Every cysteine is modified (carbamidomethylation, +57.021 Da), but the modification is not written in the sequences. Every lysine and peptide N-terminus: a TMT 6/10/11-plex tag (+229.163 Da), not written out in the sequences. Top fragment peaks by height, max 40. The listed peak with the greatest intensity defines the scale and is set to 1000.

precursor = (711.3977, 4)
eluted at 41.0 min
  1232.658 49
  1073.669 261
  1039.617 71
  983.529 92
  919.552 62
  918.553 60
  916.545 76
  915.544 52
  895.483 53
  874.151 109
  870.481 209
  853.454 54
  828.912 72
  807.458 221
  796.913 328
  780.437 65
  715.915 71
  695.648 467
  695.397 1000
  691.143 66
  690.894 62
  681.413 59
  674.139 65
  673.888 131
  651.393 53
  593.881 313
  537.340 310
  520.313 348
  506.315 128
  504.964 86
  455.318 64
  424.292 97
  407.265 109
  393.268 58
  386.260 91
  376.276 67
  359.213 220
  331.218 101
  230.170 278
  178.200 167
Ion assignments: 376.276 [y1 +K], 424.292 [y3^2 +NK], 1073.669 [y5 +PE], 537.340 [y5^2], 593.881 [y6^2 +L], 651.393 [y7^2 +D], 715.915 [y8^2 +E], 780.437 [y9^2 +E], 359.213 [b1 +E], 407.265 [b3^2 +PK], 1039.617 [b5 +PE], 520.313 [b5^2], 828.912 [b10^2], 331.218 [a1], 695.397 [precursor-CH4SO^4], 681.413 [internal PKPE], 230.170 [cleaved tag], 695.648 [precursor-CH4SO^4+i]
Top hit: EPKPEPM(ox)EEDLPENKK
Conf.: almost certain, 99%
Other candidates: none in contention
PTMs: oxidation on M7; Molecular formula: C114[13C]16H212N24[15N]4O39S; Theoretical neutral mass: 2841.5605 Da; Precursor error: +0.4 ppm; Matched intensity: 63%; Taxon: Mus musculus; Measured neutral mass: 2841.562 Da; Order not shown by the fragments: P2-K3, P4-E5, P6-M7, P12-E13, N14-K15

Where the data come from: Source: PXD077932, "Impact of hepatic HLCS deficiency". Taxon: Mus musculus. The sample: run type: fraction series; material: liver; genotype: Hlcs floxed; time: 24 h fasted; tmt mix: eGFP-injected control and iCre-injected Hlcs liver knockout; fraction: 14. Digestion of the proteins employed trypsin. Spectra were acquired by HCD fragmentation; the instrument was Orbitrap Fusion Lumos.